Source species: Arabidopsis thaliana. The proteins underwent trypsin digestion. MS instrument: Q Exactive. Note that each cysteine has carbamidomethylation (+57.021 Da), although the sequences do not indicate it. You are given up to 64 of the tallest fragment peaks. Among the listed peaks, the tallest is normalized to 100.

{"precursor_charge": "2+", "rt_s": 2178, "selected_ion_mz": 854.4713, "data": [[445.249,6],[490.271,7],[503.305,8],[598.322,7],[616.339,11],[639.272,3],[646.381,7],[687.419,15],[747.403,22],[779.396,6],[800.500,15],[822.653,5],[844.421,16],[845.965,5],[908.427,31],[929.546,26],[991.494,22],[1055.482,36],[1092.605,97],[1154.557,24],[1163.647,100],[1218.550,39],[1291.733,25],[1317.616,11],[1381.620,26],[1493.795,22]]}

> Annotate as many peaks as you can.
687.419  y6
800.500  y7 +I
929.546  y8 +E
1092.605  y9 +Y
1163.647  y10 +A
1291.733  y11 +K
646.381  y11++
1493.795  y13 +SD
747.403  y13++
616.339  b6
779.396  b7 +Y
908.427  b8 +E
598.322  b6-H2O
845.965  p-NH3++

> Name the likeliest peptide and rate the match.
TLSDKAYEIALSQIR
Match probability: 0.99
Competing matches: none

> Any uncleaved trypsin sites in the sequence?
1 (after K5).